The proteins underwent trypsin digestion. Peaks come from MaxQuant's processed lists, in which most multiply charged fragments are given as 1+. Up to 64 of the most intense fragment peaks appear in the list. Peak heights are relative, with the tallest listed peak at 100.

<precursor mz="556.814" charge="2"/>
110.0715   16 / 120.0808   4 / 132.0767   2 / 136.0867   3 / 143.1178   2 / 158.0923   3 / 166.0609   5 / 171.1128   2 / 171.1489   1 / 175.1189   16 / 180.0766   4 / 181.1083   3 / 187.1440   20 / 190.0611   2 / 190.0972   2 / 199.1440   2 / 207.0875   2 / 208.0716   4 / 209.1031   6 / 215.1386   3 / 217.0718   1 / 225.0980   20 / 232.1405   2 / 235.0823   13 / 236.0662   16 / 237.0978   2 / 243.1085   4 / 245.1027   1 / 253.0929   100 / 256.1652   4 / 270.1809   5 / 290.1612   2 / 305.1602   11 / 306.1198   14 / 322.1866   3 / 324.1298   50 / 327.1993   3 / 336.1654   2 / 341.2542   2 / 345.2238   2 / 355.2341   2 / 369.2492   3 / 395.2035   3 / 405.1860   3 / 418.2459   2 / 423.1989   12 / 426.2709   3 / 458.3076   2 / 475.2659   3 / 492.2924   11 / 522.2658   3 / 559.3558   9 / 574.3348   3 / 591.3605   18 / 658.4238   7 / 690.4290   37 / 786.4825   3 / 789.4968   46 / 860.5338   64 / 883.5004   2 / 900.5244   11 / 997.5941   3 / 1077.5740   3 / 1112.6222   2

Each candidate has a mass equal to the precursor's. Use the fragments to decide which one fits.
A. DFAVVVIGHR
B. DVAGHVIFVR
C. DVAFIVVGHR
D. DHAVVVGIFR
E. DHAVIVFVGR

Answer: D (DHAVVVGIFR). The matched b and y ions number 2 for A, 2 for B, 2 for C, 12 for D and 9 for E.

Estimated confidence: near certain
Annotated peaks: 110.0715 is immonium H | 120.0808 is immonium F | 143.1178 is internal AV-CO | 158.0923 is y(1)-NH3 | 171.1128 is internal AV | 171.1489 is internal VV-CO | 175.1189 is y(1) | 181.1083 is internal HA-CO | 199.1440 is internal VV | 209.1031 is internal HA | 225.0980 is a(2) | 235.0823 is b(2)-H2O | 253.0929 is b(2) | 256.1652 is internal VVG | 270.1809 is internal AVV | 305.1602 is y(2)-NH3 | 306.1198 is b(3)-H2O | 322.1866 is y(2) | 324.1298 is b(3) | 355.2341 is internal VVVG | 369.2492 is internal AVVV | 395.2035 is a(4) | 405.1860 is b(4)-H2O | 418.2459 is y(3)-NH3 | 423.1989 is b(4) | 475.2659 is y(4)-NH3 | 492.2924 is y(4) | 522.2658 is b(5) | 574.3348 is y(5)-NH3 | 591.3605 is y(5) | 690.4290 is y(6) | 789.4968 is y(7) | 860.5338 is y(8) | 997.5941 is y(9) | 1112.6222 is parent